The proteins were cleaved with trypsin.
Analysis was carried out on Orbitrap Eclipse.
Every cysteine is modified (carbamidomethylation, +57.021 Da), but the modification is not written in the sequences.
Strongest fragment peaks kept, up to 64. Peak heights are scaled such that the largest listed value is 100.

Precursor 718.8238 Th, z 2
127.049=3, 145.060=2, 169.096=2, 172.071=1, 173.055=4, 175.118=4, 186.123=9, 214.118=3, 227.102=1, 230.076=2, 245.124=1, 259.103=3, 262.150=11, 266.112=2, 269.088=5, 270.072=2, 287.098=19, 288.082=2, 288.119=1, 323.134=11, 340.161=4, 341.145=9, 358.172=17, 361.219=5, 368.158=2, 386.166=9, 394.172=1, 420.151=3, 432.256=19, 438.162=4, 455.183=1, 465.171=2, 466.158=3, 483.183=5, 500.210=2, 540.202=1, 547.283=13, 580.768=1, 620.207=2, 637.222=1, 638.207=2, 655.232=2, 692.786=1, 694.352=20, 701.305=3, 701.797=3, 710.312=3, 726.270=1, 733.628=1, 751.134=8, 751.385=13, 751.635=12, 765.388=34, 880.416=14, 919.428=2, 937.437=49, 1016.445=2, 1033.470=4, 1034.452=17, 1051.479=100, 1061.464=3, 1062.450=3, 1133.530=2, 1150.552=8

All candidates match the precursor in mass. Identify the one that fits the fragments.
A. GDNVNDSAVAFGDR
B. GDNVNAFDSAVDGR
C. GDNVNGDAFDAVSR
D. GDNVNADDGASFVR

Option C. Tally of matched b and y ions: 8 for A, 8 for B, 15 for C and 9 for D.

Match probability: 99%
Annotated peaks:
y1	175.12
y2	262.15
y3	361.22
y4	432.26
y5	547.28
y6	694.35
y7	765.39
y8	880.42
y9	937.44
y10	1051.48
y11	1150.55
b2	173.06
b3	287.10
b4	386.17
b5	500.21
y2-NH3	245.12
y9-H2O	919.43
y10-H2O	1033.47
y10-NH3	1034.45
y11-NH3	1133.53
b3-H2O	269.09
b3-NH3	270.07
b4-H2O	368.16
b5-NH3	483.18
b6-NH3	540.20
b7-NH3	655.23
b8-NH3	726.27
a2	145.06
a3	259.10
a4	358.17
precursor-NH3^2+	710.31
int(NG)	172.07
int(NV-CO)	186.12
int(NV)	214.12
int(DN)	230.08